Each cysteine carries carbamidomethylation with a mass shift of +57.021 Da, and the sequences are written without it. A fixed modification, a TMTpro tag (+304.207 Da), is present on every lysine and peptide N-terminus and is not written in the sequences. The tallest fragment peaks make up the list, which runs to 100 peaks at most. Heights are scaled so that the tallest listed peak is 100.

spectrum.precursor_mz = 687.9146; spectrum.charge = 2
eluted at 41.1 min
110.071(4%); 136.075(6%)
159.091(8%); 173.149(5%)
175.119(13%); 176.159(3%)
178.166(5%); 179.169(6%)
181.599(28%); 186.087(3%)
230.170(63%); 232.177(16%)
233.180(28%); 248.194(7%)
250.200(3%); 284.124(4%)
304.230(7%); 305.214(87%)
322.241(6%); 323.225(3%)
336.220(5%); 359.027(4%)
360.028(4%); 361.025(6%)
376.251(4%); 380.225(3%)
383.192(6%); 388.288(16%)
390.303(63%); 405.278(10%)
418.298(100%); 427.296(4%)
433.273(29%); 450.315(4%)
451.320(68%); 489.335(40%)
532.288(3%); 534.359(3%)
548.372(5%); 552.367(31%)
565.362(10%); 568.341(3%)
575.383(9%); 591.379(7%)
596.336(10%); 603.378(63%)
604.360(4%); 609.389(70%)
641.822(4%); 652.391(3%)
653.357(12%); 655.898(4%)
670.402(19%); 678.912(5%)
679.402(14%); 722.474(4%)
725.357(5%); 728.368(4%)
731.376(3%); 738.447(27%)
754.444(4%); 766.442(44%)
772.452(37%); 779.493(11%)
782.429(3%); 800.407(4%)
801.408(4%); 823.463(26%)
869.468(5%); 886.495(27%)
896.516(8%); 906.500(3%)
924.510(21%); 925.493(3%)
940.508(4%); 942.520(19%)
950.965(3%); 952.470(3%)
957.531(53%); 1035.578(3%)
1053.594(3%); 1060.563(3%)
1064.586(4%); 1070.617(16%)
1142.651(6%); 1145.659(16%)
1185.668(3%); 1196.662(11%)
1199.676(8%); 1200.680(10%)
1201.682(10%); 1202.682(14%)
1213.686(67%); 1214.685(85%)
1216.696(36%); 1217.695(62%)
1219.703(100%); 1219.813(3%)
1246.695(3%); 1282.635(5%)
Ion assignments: imm(Y) = 136.08, tag ion = 305.21, a1+ = 405.28, b1+ = 433.27, y1+ = 451.32, y2-H2O+ = 534.36, y2+ = 552.37, a2+ = 568.34, y3-H2O+ = 591.38, b2+ = 596.34, y3+ = 609.39, b3+ = 653.36, prec-H2O++ = 678.91, prec-NH3++ = 679.40, y4+ = 722.47, a4+ = 738.45, b4+ = 766.44, y5+ = 779.49, b5+ = 823.46, a6+ = 896.52, b6-H2O+ = 906.50, b6+ = 924.51
Interpretation: QYGLGTK
Estimated confidence: 99%
Alternatives: none found
Calculated mass: 1373.8164 Da | Precursor error: -1.3 ppm | Bond coverage: 6 of 6 | From protein: Peroxisomal membrane protein 11C (Pex11g, Q6P6M5) | Precursor neutral mass: 1373.815 Da

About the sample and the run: Derived from Mus musculus. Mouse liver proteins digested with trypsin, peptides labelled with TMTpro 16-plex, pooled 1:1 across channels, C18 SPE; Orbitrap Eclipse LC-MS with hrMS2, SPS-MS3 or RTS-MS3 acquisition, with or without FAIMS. The sample: material: liver; mixed channels: liver from 8 mouse strains (129S1/SvImJ, A/J, C57BL/6J, CAST/EiJ, NOD/ShiLtJ, NZO/HlLtJ, PWK/PhJ, WSB/EiJ). The peptides result from digestion with trypsin. Spectra from Orbitrap Eclipse, fragmentation method HCD.